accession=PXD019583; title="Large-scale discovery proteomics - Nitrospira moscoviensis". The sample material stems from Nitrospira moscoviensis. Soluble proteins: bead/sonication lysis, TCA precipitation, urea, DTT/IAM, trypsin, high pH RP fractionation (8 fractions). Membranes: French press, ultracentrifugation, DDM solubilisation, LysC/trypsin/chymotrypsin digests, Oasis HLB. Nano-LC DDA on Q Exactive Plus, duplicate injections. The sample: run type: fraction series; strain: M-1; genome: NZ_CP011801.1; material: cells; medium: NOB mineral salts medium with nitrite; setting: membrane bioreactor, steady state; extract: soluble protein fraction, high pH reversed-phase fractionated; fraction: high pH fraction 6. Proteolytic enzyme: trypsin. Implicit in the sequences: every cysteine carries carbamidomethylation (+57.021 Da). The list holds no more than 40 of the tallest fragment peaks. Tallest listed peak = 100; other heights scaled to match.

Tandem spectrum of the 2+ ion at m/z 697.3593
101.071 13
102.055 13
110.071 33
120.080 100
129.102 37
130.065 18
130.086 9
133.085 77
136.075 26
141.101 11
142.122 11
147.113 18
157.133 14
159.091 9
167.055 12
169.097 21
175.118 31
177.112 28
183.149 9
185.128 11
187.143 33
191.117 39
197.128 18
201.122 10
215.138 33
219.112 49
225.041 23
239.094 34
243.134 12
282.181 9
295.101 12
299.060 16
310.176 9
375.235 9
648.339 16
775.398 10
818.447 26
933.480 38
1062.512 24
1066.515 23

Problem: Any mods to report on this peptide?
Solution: None to report.

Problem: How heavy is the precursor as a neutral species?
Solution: Mass (neutral) 1392.704 Da, computed as (m/z − 1.00728) × 2.

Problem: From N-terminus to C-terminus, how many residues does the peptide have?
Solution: Residue count: 12.

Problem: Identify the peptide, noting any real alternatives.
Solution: FALEDGLCLVTR
How sure: 0.99

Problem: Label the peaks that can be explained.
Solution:
120.08 → imm. F
219.11 → b2
191.12 → a2
933.48 → y8
175.12 → y1
818.45 → y7
1062.51 → y9
648.34 → y5
102.06 → imm. E
375.24 → y3

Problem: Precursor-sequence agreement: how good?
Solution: Error in ppm: -2.2 (calculated m/z 697.3608).

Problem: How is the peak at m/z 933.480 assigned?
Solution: The peak at m/z 933.480 is assigned to y8, which represents the last 8 residues (DGLCLVTR), charge 1+.

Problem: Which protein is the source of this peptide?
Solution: Exodeoxyribonuclease 7 large subunit (xseA, A0A0K2GHV3), residues 37 to 48.

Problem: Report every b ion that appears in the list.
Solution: b2.